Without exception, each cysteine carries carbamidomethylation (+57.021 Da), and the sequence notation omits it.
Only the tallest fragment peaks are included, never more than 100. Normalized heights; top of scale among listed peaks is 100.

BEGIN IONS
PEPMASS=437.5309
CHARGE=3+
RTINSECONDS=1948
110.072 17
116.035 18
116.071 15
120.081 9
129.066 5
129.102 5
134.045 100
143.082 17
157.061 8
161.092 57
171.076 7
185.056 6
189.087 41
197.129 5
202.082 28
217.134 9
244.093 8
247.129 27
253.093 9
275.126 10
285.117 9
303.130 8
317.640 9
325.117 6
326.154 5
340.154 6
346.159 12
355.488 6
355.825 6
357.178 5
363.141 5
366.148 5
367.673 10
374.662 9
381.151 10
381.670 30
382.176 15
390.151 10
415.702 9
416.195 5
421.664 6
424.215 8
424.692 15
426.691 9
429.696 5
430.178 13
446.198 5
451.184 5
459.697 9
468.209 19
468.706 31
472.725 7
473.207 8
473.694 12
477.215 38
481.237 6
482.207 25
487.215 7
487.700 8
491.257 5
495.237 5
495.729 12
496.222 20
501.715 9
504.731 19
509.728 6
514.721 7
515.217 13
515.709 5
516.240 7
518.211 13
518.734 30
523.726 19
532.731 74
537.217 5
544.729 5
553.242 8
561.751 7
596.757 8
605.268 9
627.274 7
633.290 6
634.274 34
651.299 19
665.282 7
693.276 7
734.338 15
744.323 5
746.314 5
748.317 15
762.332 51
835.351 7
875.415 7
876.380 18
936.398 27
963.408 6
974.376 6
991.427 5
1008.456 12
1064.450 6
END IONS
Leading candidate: TSNPFHHDQLD (99%)
Protein match: Cyclin-dependent kinase 19 (CDK19, Q9BWU1) | Position in protein: 243-253 | Species: Homo sapiens | Observed mass: 1309.571 Da
Marked peaks:
  110.072 immonium H
  116.035 y1-H2O
  120.081 immonium F
  134.045 y1
  161.092 a2
  171.076 b2-H2O
  189.087 b2
  202.082 int(SN)
  244.093 int(DQ)
  247.129 y2
  253.093 int(HD)
  275.126 int(HH)
  285.117 b3-H2O
  303.130 b3
  357.178 y3-H2O
  381.151 int(HDQ)
  382.176 b4-H2O
  390.151 int(HHD)
  459.697 b8-H2O++
  468.706 b8++
  495.729 y8-H2O++
  496.222 y8-NH3++
  504.731 y8++
  518.211 int(HHDQ)
  523.726 b9-H2O++
  532.731 b9++
  553.242 y9-NH3++
  561.751 y9++
  596.757 y10-NH3++
  605.268 y10++
  627.274 y5
  634.274 int(PFHHD)
  762.332 int(PFHHDQ)
  936.398 b8
  991.427 y8-NH3
  1008.456 y8
  1064.450 b9

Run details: Species sampled: Homo sapiens. The data were collected using HCD fragmentation.